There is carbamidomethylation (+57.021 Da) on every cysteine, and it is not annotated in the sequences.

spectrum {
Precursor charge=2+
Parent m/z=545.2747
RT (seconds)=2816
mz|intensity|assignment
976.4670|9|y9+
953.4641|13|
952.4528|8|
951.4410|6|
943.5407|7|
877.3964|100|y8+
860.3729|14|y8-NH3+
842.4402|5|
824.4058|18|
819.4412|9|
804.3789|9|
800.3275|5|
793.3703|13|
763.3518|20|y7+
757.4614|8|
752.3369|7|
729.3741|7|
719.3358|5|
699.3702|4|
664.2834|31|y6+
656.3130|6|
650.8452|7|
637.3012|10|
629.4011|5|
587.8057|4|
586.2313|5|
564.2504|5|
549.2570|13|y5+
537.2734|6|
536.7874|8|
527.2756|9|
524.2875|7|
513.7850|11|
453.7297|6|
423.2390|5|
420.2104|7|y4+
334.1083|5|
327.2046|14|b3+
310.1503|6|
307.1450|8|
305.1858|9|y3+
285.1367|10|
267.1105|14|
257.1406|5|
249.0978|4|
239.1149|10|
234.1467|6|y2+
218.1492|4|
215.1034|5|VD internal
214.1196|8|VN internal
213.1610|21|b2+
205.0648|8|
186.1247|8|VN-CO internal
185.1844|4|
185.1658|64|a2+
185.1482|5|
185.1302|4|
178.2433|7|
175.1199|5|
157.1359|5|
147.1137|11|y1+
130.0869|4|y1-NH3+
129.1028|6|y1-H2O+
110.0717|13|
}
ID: LVNVDEDASK (confidence 0.99)
Modified residues: none; Molecular formula: C45H76N12O19; Monoisotopic mass: 1088.5350 Da; Backbone bonds with an ion: 9 of 9; Source protein: NADPH--cytochrome P450 reductase (emb-8, Q09590); Protein positions: 340-349; Measured neutral mass: 1088.535 Da

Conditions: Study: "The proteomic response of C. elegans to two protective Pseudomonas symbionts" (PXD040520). Species sampled: Caenorhabditis elegans. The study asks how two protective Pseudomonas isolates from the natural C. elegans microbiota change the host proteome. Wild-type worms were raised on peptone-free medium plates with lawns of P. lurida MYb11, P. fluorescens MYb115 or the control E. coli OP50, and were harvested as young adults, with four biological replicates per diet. Sample conditions: material: whole body; genotype: wild type; treatment: Pseudomonas lurida MYb11; time: 12 h post L4 (young adult); medium: peptone-free medium plates. For digestion, trypsin was used. Instrument: Orbitrap Fusion Lumos, HCD.